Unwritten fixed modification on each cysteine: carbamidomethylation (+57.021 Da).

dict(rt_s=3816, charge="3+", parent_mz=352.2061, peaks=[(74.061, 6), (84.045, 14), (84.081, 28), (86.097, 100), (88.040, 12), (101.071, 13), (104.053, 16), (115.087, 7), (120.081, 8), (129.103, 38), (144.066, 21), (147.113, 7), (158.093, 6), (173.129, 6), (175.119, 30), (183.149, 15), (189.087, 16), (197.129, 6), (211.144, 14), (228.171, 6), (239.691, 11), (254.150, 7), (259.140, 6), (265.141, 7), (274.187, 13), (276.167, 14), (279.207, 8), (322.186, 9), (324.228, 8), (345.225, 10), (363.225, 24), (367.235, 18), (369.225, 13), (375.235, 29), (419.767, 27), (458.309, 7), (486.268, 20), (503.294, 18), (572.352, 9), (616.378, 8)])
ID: DTLSLRPPR
P(correct): 95%
Mods: none
Molecular formula: C45H79N15O14
Monoisotopic mass: 1053.5931 Da
Intensity explained: 37%
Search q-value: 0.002
Measured neutral mass: 1053.596 Da
Labelled peaks:
| m/z | ion |
|---|---|
| 74.061 | immonium T |
| 86.097 | immonium L/I |
| 88.040 | a1 |
| 158.093 | y1-NH3 |
| 175.119 | y1 |
| 189.087 | a2 |
| 363.225 | y6++ |
| 369.225 | y3 |
| 419.767 | y7++ |

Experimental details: This one is from Mus musculus. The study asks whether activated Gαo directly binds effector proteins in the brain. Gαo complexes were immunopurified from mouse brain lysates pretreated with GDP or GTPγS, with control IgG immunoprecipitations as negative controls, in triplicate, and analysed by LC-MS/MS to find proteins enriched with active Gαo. Sample conditions: material: whole brain lysate immunoprecipitate; treatment: anti-Gαo IP, GDP; dose: 100 µM nucleotide; extract: gel plug in-gel tryptic digest. Cleaved with trypsin. The instrument was Q Exactive Plus.